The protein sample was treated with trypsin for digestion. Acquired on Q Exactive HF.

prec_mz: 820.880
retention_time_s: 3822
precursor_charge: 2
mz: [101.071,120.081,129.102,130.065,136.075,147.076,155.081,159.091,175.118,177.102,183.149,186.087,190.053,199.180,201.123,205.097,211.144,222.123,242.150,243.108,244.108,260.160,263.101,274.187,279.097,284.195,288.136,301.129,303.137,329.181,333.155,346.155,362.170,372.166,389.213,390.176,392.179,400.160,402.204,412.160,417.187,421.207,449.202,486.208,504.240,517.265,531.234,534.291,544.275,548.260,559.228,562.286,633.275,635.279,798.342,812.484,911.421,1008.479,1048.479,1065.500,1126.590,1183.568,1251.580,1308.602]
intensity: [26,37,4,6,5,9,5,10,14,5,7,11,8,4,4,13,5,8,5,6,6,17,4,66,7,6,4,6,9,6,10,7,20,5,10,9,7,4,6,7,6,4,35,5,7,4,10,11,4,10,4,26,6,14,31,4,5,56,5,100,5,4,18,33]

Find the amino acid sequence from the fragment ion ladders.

Precursor (2+) at m/z 820.880: neutral mass 1639.745 Da.

Here is the y series, read from the C-terminus and starting from water plus a proton (19.018):
y1 175.118: +156.100 = R
y2 274.187: +99.069 = V
y3 389.213: +115.026 = D
y4 504.240: +115.027 = D
y5 635.279: +131.039 = M
y6 798.342: +163.063 = Y
y7 911.421: +113.079 = L/I
y8 1008.479: +97.058 = P
y9 1065.500: +57.021 = G
y10 1251.580: +186.080 = W
y11 1308.602: +57.022 = G
Last y ion to MH+: 332.15 = an unassigned stretch

b ladder, read from the N-terminal end, beginning with a proton (1.007):
b2 205.097: +204.090 = tentatively F + G, order unknown
b3 333.155: +128.058 = Q
b4 390.176: +57.021 = G
b6 633.275: +243.099 = tentatively D + Q, or E + N, or G + W, order unknown

So far the sequence reads [204.090 Da]QGWGPLYMDDVR, with masses in place of the unread parts. L stands for leucine or isoleucine, which have the same mass.

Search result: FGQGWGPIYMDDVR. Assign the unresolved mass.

FG accounts for the 204.090 gap (calc. 204.090).
Calculated mass 1639.745 Da; observed 1639.745 Da.

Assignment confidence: 99%
Peak assignments: immonium Q (101.071) | immonium F (120.081) | immonium Y (136.075) | internal GP (155.081) | immonium W (159.091) | y1+ (175.118) | a2+ (177.102) | internal PI-CO (183.149) | internal GQ (186.087) | b2+ (205.097) | internal PI (211.144) | internal GQG (243.108) | internal GW (244.108) | y2+ (274.187) | internal GWG (301.129) | b3+ (333.155) | b4-H2O+ (372.166) | y3+ (389.213) | b4+ (390.176) | y4+ (504.240) | b5-NH3+ (559.228) | b6+ (633.275) | y5+ (635.279) | y6+ (798.342) | y7+ (911.421) | y8+ (1008.479) | y9-NH3+ (1048.479) | y9+ (1065.500) | y10+ (1251.580) | y11+ (1308.602)